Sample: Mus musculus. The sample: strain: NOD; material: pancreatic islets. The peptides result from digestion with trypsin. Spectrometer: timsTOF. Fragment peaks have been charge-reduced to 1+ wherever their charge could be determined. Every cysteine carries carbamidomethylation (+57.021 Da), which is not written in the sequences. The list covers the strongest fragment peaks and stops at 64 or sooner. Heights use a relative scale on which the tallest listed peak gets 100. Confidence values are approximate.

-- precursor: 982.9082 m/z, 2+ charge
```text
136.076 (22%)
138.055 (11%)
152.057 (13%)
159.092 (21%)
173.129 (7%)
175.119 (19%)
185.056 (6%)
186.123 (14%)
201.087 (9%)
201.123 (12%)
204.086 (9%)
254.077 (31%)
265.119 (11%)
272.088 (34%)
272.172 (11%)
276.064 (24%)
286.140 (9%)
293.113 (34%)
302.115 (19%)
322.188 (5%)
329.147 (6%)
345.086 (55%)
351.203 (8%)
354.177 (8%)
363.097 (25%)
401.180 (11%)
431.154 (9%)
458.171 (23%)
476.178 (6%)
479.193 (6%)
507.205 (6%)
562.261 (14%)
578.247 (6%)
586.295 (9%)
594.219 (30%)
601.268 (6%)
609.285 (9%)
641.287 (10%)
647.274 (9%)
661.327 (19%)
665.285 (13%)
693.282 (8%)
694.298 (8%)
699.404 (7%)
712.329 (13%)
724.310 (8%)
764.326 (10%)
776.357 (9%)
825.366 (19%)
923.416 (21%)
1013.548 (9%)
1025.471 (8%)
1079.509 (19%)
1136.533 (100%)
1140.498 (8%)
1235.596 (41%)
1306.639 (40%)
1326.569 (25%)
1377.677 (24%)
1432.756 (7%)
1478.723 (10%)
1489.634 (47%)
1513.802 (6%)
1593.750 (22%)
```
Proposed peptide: DCSIYGEDTVTDEEGKF (prob. 99%)
Modifications: only the fixed ones; Molecular formula: C82H121N19O35S; Mass error: +1.3 ppm; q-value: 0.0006; From protein: BOS complex subunit NOMO1 (Nomo1, Q6GQT9); Taxon: Mus musculus; Residues whose order the peaks leave open: D1-C2, G6-E7, T9-V10, G15-F17
Fragment assignments: 351.203 = y3 +GKF; 609.285 = y5 +EE; 724.310 = y6 +D; 825.366 = y7 +T; 1025.471 = y9 +TV; 1140.498 = y10 +D; 1326.569 = y12 +GE; 1489.634 = y13 +Y; 276.064 = b2 +DC; 363.097 = b3 +S; 476.178 = b4 +I; 345.086 = b3-H2O; 458.171 = b4-H2O; 136.076 = imm Y